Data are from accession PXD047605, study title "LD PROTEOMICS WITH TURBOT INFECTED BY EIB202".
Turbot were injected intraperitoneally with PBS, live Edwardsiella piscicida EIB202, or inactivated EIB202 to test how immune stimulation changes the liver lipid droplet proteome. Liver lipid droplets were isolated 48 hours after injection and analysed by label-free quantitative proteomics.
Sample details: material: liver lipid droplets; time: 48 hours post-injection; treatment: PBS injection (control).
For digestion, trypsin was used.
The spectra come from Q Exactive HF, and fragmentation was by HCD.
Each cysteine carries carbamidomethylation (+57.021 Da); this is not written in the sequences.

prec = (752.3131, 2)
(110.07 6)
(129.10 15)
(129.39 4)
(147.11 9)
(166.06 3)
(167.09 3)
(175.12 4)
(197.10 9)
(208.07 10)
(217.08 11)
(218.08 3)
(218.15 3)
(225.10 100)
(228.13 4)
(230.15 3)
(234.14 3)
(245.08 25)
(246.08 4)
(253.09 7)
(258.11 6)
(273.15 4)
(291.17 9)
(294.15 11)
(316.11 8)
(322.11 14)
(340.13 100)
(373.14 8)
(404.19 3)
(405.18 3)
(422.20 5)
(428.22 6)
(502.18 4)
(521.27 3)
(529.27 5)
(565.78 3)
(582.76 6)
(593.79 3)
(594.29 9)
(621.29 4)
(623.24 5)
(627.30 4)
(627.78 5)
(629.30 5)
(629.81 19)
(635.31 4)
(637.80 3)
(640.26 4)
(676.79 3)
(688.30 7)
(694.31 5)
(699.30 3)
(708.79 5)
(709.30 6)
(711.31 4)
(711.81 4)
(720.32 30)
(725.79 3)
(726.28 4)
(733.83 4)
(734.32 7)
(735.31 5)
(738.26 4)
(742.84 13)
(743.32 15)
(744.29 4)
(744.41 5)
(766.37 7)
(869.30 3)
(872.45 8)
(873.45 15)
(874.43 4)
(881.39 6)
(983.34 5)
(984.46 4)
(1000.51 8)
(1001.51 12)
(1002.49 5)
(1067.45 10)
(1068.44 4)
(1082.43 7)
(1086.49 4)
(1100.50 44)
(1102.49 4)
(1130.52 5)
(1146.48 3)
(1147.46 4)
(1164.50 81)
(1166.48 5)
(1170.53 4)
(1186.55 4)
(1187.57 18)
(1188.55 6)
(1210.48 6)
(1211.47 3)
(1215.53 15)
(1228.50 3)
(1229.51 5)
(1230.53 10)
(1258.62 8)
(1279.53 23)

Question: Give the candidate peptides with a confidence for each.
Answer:
* SHDPGEDMNVQM[Oxidation]K (secure)

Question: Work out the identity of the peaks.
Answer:
b_3 340.13
b_2 225.10
y_10 1164.50
y_10-CH4SO 1100.50
p-CH4SO 2+ 720.32
int. ED 245.08
y_11 1279.53
p-H2O 2+ 743.32
y_1-H2O 129.10
y_11-CH4SO 1215.53
b_3-H2O 322.11
int. ED-CO 217.08
y_2 294.15
y_9 1067.45
a_2 197.10
y_1 147.11
b_10 1082.43
y_6 766.37
int. HD 253.09
b_11 1210.48
y_7 881.39
y_10 2+ 582.76
imm. H 110.07
y_3 422.20
y_12 2+ 708.79
b_6 623.24
b_9 983.34
y_5 635.31
int. VQ 228.13
y_10-NH3 1147.46
b_7 738.26
y_11 2+ 640.26
y_2-CH4SO 230.15
int. ED-CO M+1 218.08
b_8 869.30
y_3-NH3 405.18
y_4 521.27
y_10-H2O 1146.48